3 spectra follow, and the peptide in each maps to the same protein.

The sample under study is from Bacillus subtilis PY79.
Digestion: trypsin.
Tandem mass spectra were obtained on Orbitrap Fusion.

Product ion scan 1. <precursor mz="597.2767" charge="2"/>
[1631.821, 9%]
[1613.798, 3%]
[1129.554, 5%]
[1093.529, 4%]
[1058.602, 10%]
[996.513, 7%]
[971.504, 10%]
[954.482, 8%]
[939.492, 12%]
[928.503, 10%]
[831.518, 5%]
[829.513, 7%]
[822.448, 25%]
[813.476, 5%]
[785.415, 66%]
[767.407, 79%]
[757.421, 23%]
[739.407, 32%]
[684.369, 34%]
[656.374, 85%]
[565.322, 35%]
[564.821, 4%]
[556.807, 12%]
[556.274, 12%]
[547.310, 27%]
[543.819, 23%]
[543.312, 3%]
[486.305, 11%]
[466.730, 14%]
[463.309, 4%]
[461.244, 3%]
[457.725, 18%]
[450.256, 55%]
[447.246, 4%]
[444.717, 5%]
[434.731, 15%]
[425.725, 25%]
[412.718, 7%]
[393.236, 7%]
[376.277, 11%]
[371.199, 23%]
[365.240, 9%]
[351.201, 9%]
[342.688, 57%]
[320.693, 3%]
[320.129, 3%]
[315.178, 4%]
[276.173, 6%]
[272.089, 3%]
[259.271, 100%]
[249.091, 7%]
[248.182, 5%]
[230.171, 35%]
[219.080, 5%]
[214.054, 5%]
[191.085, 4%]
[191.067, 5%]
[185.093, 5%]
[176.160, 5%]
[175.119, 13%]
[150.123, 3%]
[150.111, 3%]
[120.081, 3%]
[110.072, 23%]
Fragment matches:
191.067	y(2) +GD
393.236	b(1) +(+229.16)-Y
450.256	b(2) +G
547.310	b(3) +P
684.369	b(4) +H
342.688	b(4)²⁺
785.415	b(5) +T
466.730	b(6)²⁺ +M(+15.99)
767.407	b(5)-H2O
457.725	b(6)-H2O²⁺
939.492	b(7)-CH4SO
996.513	b(8)-CH4SO
365.240	a(1)
656.374	a(4)
757.421	a(5)
320.129	internal TM(+15.99)A
110.072	Imm-H
230.171	whole tag
ID: (+229.16)-YGPHTM(+15.99)AGD
ID confidence: 99%
Alternative assignments: nothing close

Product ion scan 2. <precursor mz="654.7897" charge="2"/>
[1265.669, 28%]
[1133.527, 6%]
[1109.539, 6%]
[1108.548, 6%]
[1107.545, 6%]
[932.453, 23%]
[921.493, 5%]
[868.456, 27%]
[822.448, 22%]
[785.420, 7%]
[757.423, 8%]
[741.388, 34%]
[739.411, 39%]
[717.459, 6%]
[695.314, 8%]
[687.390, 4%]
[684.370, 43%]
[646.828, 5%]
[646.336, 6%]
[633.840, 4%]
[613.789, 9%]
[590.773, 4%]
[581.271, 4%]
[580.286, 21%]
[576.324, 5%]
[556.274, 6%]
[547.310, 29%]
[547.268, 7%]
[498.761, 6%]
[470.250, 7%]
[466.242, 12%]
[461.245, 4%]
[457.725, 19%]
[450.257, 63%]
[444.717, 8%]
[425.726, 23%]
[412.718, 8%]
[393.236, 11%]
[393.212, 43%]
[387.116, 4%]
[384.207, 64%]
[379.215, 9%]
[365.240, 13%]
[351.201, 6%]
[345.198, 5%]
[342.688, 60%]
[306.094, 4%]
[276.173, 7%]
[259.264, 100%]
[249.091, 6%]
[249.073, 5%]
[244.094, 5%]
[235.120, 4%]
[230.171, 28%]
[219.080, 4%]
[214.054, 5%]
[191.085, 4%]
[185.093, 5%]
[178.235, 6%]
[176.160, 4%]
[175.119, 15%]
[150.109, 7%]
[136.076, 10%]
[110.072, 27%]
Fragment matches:
249.073	y(2) +DD
306.094	y(3) +G
393.236	b(1) +(+229.16)-Y
450.257	b(2) +G
547.310	b(3) +P
684.370	b(4) +H
785.420	b(5) +T
393.212	b(5)²⁺
932.453	b(6) +M(+15.99)
384.207	b(5)-H2O²⁺
868.456	b(6)-CH4SO
457.725	b(6)-H2O²⁺
365.240	a(1)
757.423	a(5)
244.094	internal AGD
110.072	Imm-H
136.076	Imm-Y
230.171	whole tag
ID: (+229.16)-YGPHTM(+15.99)AGDD
ID confidence: 99%
Alternative assignments: nothing close

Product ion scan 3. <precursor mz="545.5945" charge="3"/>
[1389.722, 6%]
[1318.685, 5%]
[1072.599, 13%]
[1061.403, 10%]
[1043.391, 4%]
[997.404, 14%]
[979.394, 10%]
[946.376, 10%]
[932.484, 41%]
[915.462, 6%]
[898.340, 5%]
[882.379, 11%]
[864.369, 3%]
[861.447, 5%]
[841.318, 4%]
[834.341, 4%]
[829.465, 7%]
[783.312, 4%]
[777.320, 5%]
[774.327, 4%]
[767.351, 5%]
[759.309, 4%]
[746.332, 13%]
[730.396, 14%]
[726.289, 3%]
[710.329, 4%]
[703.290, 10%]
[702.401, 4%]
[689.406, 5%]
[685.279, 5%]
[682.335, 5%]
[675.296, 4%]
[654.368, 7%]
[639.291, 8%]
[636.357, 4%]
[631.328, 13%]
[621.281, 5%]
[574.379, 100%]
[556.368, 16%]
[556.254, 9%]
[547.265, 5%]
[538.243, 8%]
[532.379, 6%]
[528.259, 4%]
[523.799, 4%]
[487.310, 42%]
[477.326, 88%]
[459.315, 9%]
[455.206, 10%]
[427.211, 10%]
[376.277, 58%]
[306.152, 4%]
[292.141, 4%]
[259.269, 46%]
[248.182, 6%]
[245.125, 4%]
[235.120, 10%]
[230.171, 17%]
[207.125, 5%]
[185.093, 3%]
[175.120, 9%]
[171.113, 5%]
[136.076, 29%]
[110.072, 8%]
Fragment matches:
376.277	y(1) +K(+229.16)
477.326	y(2) +T
574.379	y(3) +P
689.406	y(4) +D
861.447	y(6) +GD
455.206	b(4)
556.254	b(5) +T
703.290	b(6) +M(+15.99)
774.327	b(7) +A
946.376	b(9) +GD
1061.403	b(10) +D
459.315	y(2)-H2O
556.368	y(3)-H2O
915.462	y(7)-NH3
538.243	b(5)-H2O
639.291	b(6)-CH4SO
685.279	b(6)-H2O
710.329	b(7)-CH4SO
767.351	b(8)-CH4SO
882.379	b(9)-CH4SO
997.404	b(10)-CH4SO
1043.391	b(10)-H2O
427.211	a(4)
528.259	a(5)
675.296	a(6)
746.332	a(7)
207.125	internal PH-CO
235.120	internal PH
292.141	internal GPH
110.072	Imm-H
136.076	Imm-Y
230.171	whole tag
ID: YGPHTM(+15.99)AGDDPTK(+229.16)
ID confidence: 99%
Alternative assignments: nothing close

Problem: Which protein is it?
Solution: Pyruvate dehydrogenase E1 component subunit alpha (pdhA, P21881).

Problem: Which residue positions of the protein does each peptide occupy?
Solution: YGPHTMAGD (271-279), YGPHTMAGDD (271-280), YGPHTMAGDDPTK (271-283).

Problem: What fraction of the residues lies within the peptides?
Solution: Of the 371 residues in the protein, the peptides cover 13, or 4%.